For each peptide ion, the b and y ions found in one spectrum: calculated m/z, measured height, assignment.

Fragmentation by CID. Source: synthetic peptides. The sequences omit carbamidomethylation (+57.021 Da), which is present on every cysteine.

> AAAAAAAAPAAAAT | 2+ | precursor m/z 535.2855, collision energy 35
{191.103, 5}[y2] {214.119, 5}[b3] {262.140, 2}[y3] {285.156, 15}[b4] {356.193, 42}[b5] {404.214, 2}[y5] {427.230, 69}[b6] {498.267, 100}[b7]
{501.267, 47}[y6] {569.304, 91}[b8] {572.304, 62}[y7] {643.341, 24}[y8] {666.357, 2}[b9] {714.378, 25}[y9] {737.394, 5}[b10] {785.415, 8}[y10]
{808.431, 16}[b11] {856.452, 2}[y11] {879.468, 34}[b12] {950.505, 20}[b13]

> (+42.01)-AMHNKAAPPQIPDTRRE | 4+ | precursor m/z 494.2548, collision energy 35
{226.117, 1}[y5 3+] {281.159, 100}[y4 2+] {304.162, 2}[y2] {338.849, 6}[y8 3+] {348.168, 4}[b6 2+] {371.200, 3}[y9 3+] {382.154, 2}[b3] {383.687, 12}[b7 2+]
{401.210, 1}[b11 3+] {403.551, 44}[y10 3+] {427.230, 2}[y11 3+] {432.213, 9}[b8 2+] {433.561, 5}[b12 3+] {450.909, 1}[y12 3+] {471.903, 2}[b13 3+] {480.740, 1}[b9 2+]
{507.770, 2}[y8 2+] {531.622, 6}[y14 3+] {544.769, 5}[b10 2+] {556.296, 31}[y9 2+] {557.619, 4}[b15 3+] {577.308, 13}[y15 3+] {601.311, 11}[b11 2+] {604.823, 48}[y10 2+]
{620.988, 9}[y16 3+] {624.292, 4}[b5] {640.341, 12}[y11 2+] {649.837, 1}[b12 2+] {676.337, 8}[y5] {695.329, 2}[b6] {707.351, 58}[b13 2+] {766.366, 16}[b7]

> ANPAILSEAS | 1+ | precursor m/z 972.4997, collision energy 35
{354.177, 2}[b4] {467.261, 5}[b5] {580.345, 12}[b6] {619.330, 2}[y6] {667.377, 7}[b7] {787.420, 13}[y8] {796.420, 49}[b8] {867.457, 100}[b9]

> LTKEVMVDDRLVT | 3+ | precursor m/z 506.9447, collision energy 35
{351.696, 3}[b6 2+] {359.690, 1}[y6 2+] {401.231, 7}[b7 2+] {409.224, 3}[y7 2+] {458.744, 3}[b8 2+] {474.745, 1}[y8 2+] {488.319, 2}[y4] {571.345, 2}[b5]
{594.308, 3}[b10 2+] {603.346, 3}[y5] {650.850, 20}[b11 2+] {652.848, 3}[y11 2+] {700.384, 100}[b12 2+] {702.385, 9}[b6] {703.371, 5}[y12 2+] {718.373, 13}[y6]
{801.454, 2}[b7] {817.441, 3}[y7]

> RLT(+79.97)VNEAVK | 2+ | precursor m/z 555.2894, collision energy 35
{246.181, 15}[y2] {270.192, 24}[b2] {275.641, 3}[b4 2+] {317.218, 27}[y3] {332.663, 2}[b5 2+] {432.702, 10}[b7 2+] {446.261, 6}[y4] {451.206, 10}[b3]
{477.239, 3}[y8 2+] {482.237, 4}[b8 2+] {659.372, 100}[y6] {664.318, 9}[b5] {793.360, 27}[b6] {840.386, 12}[y7] {864.398, 28}[b7] {953.470, 5}[y8]
{963.466, 61}[b8]

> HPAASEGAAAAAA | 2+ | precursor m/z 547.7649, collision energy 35
{432.204, 5}[b10 2+] {467.723, 34}[b11 2+] {502.262, 1}[y7] {503.241, 100}[b12 2+] {792.363, 2}[b9] {863.401, 3}[b10] {934.438, 5}[b11]

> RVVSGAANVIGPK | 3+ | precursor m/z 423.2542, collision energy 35
{147.113, 8}[y1] {207.639, 3}[y4 2+] {244.166, 9}[y2] {250.153, 2}[b5 2+] {256.177, 4}[b2] {257.173, 5}[y5 2+] {285.672, 28}[b6 2+] {301.187, 74}[y3]
{314.195, 20}[y6 2+] {321.190, 58}[b7 2+] {349.713, 33}[y7 2+] {355.245, 14}[b3] {378.212, 25}[b8 2+] {385.232, 14}[y8 2+] {414.271, 100}[y4] {427.746, 91}[b9 2+]
{442.277, 16}[b4] {457.259, 6}[y10 2+] {484.288, 51}[b10 2+] {499.299, 53}[b5] {506.793, 6}[y11 2+] {512.799, 32}[b11 2+] {513.340, 39}[y5] {556.327, 11}[y12 2+]
{561.325, 20}[b12 2+] {570.336, 94}[b6] {627.382, 69}[y6] {641.373, 17}[b7] {698.420, 34}[y7] {755.416, 19}[b8] {854.484, 10}[b9]

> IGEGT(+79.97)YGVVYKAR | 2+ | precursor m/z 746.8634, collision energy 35
{246.156, 6}[y2] {300.155, 6}[b3] {357.177, 5}[b4] {368.229, 4}[y6 2+] {374.251, 16}[y3] {396.740, 3}[y7 2+] {478.272, 6}[y8 2+] {537.314, 38}[y4]
{538.191, 14}[b5] {568.779, 4}[y9 2+] {597.289, 15}[y10 2+] {624.289, 100}[b11 2+] {636.383, 62}[y5] {659.808, 14}[b12 2+] {661.811, 7}[y11 2+] {690.321, 40}[y12 2+]
{701.254, 15}[b6] {735.451, 12}[y6] {758.276, 3}[b7] {792.473, 65}[y7] {857.344, 6}[b8] {955.536, 67}[y8] {956.412, 31}[b9] {1119.476, 3}[b10]
{1193.571, 4}[y10] {1247.571, 4}[b11] {1318.608, 2}[b12]

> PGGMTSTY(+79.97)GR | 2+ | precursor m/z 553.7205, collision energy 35
{175.119, 3}[y1] {212.103, 27}[b3] {232.140, 5}[y2] {343.143, 57}[b4] {382.652, 3}[y6 2+] {444.191, 19}[b5] {448.173, 3}[y7 2+] {475.170, 19}[y3]
{476.683, 4}[y8 2+] {505.194, 29}[y9 2+] {531.223, 26}[b6] {576.218, 29}[y4] {632.271, 2}[b7] {663.250, 80}[y5] {764.297, 100}[y6] {875.300, 2}[b8]
{895.338, 14}[y7] {932.322, 3}[b9] {952.359, 26}[y8] {1009.381, 28}[y9]

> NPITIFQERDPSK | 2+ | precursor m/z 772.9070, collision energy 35
{234.145, 3}[y2] {325.187, 10}[b3] {331.198, 44}[y3] {366.188, 3}[y6 2+] {426.235, 9}[b4] {430.217, 6}[y7 2+] {446.225, 6}[y4] {503.751, 10}[y8 2+]
{539.319, 5}[b5] {550.298, 3}[b9 2+] {560.293, 8}[y9 2+] {602.326, 28}[y5] {607.812, 13}[b10 2+] {610.817, 13}[y10 2+] {656.338, 9}[b11 2+] {667.359, 16}[y11 2+]
{686.387, 18}[b6] {699.854, 18}[b12 2+] {715.886, 32}[y12 2+] {731.368, 30}[y6] {814.446, 4}[b7] {859.427, 20}[y7] {943.488, 13}[b8] {1006.495, 41}[y8]
{1099.589, 11}[b9] {1119.579, 23}[y9] {1214.616, 100}[b10] {1220.627, 38}[y10] {1311.669, 1}[b11] {1333.711, 4}[y11] {1398.701, 8}[b12]

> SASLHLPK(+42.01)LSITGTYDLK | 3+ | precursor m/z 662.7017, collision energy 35
{260.197, 4}[y2] {375.224, 3}[y3] {399.206, 2}[y7 2+] {438.751, 8}[b8 2+] {455.748, 3}[y8 2+] {495.293, 24}[b9 2+] {496.251, 2}[b5] {499.264, 8}[y9 2+]
{538.287, 31}[y4] {555.806, 3}[y10 2+] {595.351, 34}[b11 2+] {609.336, 5}[b6] {639.335, 12}[y5] {640.858, 11}[y11 2+] {645.874, 100}[b12 2+] {674.385, 5}[b13 2+]
{689.385, 2}[y12 2+] {696.356, 59}[y6] {706.388, 1}[b7] {724.909, 6}[b14 2+] {745.927, 1}[y13 2+] {797.404, 69}[y7] {806.441, 25}[b15 2+] {814.456, 2}[y14 2+]
{863.954, 7}[b16 2+] {870.998, 3}[y15 2+] {876.494, 6}[b8] {910.488, 14}[y8] {914.514, 6}[y16 2+] {920.496, 7}[b17 2+] {950.033, 1}[y17 2+] {989.578, 6}[b9]
{997.520, 13}[y9] {1076.610, 4}[b10] {1110.604, 3}[y10] {1189.694, 1}[b11]